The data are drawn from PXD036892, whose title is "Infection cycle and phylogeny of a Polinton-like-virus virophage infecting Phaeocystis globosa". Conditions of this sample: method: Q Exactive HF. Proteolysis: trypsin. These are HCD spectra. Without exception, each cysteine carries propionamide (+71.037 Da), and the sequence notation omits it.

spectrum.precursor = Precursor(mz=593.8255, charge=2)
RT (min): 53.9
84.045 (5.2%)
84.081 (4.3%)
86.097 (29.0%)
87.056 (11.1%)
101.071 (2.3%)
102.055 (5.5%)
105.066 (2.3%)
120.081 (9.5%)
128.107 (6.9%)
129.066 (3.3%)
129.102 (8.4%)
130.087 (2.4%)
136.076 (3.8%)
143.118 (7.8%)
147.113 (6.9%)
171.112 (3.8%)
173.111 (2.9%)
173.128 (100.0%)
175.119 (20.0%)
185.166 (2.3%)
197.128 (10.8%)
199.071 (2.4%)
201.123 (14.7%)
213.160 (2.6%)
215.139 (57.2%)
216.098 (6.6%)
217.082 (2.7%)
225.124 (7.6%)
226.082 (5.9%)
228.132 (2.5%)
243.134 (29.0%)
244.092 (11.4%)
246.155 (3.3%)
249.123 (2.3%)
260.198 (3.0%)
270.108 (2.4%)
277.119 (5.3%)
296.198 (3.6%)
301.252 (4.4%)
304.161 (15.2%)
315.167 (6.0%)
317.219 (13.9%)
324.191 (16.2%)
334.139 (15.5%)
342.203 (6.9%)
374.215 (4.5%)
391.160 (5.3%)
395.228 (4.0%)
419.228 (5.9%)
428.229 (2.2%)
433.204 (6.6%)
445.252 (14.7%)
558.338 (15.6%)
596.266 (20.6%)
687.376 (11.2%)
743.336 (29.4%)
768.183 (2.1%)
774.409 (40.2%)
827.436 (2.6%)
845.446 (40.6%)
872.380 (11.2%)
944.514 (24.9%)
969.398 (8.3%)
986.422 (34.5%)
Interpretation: EIVASEIAQAR
Probability: 99%
Modified residues: none
Error: +0.9 ppm
Cleavages seen: 9 of 10
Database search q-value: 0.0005
Source protein: ATP synthase subunit b', chloroplastic (atpG, A0A891ZNJ3)
Position in protein: 106-116
Identified fragments:
| m/z | ion |
|---|---|
| 84.045 | imm(E-H2O) |
| 86.097 | imm(L/I) |
| 101.071 | imm(Q) |
| 102.055 | a1 |
| 143.118 | int VA-CO |
| 171.112 | int VA |
| 175.119 | y1 |
| 185.166 | int IV-CO |
| 199.071 | int SE-H2O |
| 213.160 | int IV |
| 215.139 | a2 |
| 217.082 | int SE |
| 225.124 | b2-H2O |
| 243.134 | b2 |
| 246.155 | y2 |
| 324.191 | b3-H2O |
| 342.203 | b3 |
| 374.215 | y3 |
| 395.228 | b4-H2O |
| 428.229 | y4-NH3 |
| 445.252 | y4 |
| 558.338 | y5 |
| 687.376 | y6 |
| 774.409 | y7 |
| 827.436 | y8-H2O |
| 845.446 | y8 |
| 944.514 | y9 |